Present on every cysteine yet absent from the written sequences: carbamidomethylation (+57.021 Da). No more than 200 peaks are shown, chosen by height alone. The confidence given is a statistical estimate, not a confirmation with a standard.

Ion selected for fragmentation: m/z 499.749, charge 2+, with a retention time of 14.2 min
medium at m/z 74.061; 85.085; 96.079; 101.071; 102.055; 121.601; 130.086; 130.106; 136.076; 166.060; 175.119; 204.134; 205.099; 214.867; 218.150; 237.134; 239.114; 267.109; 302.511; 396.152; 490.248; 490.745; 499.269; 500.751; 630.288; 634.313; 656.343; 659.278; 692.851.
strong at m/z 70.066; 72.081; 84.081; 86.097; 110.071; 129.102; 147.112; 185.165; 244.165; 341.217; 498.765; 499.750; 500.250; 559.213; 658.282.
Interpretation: HEEYVPPK - 0.99
Monoisotopic mass: 997.4869 Da | Share of listed intensity explained: 70% | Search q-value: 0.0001 | Taxon: Nasonia vitripennis | Measured neutral mass: 997.483 Da
Fragment matches: 70.066: immonium P, 72.081: immonium V, 84.081: immonium K-NH3, 85.085: immonium K-NH3 isotope, 102.055: immonium E, 110.071: immonium H, 129.102: y1-H2O, 130.086: y1-NH3, 130.106: y1-H2O isotope, 136.076: immonium Y, 147.112: y1, 239.114: a2, 244.165: y2, 267.109: b2, 341.217: y3, 396.152: b3, 499.750: precursor++, 500.250: precursor++ isotope, 500.751: precursor++ 2nd isotope, 559.213: b4, 630.288: a5, 658.282: b5

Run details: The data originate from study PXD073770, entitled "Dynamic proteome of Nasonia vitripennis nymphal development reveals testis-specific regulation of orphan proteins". Derived from Nasonia vitripennis. Protein cleavage by trypsin. The instrument in this experiment was Q Exactive HF.